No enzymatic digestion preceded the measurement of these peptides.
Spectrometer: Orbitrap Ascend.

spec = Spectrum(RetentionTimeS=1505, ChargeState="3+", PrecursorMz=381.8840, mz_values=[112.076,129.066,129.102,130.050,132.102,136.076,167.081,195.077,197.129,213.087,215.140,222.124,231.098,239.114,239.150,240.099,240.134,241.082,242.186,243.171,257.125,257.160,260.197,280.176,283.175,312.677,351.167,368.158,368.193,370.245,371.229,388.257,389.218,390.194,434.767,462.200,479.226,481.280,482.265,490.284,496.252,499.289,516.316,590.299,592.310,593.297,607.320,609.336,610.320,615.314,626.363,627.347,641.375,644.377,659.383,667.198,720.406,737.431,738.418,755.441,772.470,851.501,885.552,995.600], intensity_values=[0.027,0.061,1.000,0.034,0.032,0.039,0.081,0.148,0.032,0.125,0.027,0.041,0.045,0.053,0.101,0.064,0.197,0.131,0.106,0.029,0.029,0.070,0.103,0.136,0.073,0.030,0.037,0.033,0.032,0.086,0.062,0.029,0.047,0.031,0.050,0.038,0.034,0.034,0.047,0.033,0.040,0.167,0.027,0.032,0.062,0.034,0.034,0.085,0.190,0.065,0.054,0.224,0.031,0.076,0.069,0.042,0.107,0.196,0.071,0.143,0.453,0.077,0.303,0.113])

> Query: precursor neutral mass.
1142.630 Da, found by subtracting 1.00728 from the m/z and multiplying the difference by 3.

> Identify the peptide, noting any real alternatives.
EELKQQQKL (0.99)

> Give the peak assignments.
{"y1": 132.102, "y2": 260.197, "y3": 388.257, "y4": 516.316, "y5": 644.377, "y6": 772.470, "y7": 885.552, "y2-H2O": 242.186, "y2-NH3": 243.171, "y3-H2O": 370.245, "y3-NH3": 371.229, "y4-NH3": 499.289, "y5-NH3": 627.347, "y6-NH3": 755.441, "y7-NH3 2+": 434.767, "b2-H2O": 241.082, "b4-H2O": 482.265, "b5-H2O": 610.320, "a2": 231.098}

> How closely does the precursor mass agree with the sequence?
The theoretical value, m/z 381.8838, yields a relative error of +0.6 ppm.

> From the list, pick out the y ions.
y1, y2, y3, y4, y5, y6 and y7.

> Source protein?
Guanine nucleotide-binding protein-like 3 (GNL3, Q9BVP2), residues 72 to 80.